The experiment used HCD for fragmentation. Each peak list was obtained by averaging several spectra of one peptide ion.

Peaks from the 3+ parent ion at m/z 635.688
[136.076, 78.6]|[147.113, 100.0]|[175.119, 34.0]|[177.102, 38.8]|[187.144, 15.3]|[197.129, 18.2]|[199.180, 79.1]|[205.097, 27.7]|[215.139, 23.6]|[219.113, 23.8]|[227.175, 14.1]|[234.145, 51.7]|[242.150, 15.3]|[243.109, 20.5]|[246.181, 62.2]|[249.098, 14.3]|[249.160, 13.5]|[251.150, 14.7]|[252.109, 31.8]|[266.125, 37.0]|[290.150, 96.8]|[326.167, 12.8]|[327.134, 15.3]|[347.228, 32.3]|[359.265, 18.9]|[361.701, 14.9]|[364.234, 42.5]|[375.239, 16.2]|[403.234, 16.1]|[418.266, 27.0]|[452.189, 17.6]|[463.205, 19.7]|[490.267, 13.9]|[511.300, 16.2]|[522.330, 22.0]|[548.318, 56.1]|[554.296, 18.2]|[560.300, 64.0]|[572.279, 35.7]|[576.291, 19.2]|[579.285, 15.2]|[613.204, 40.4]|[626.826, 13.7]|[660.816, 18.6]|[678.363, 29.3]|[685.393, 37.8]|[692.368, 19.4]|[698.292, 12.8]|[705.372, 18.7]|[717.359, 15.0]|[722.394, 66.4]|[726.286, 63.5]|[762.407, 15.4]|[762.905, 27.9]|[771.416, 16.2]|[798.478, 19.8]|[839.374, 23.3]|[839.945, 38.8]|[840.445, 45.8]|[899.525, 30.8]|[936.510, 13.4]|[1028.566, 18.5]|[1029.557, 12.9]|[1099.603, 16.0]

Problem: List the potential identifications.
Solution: LIHQGEKAETLYYIVK - 99%

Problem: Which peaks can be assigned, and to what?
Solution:
136.076 → immonium Y
147.113 → y1
199.180 → a2
227.175 → b2
246.181 → y2
359.265 → y3
364.234 → b3
452.189 → int. HQGE
522.330 → y4
554.296 → b10^2
560.300 → y14^3
678.363 → b6
685.393 → y5
692.368 → b12^2
762.407 → y13-H2O^2
762.905 → y13-NH3^2
771.416 → y13^2
798.478 → y6
839.945 → y14^2
840.445 → y14^2+i
899.525 → y7
1028.566 → y8
1029.557 → y8+i
1099.603 → y9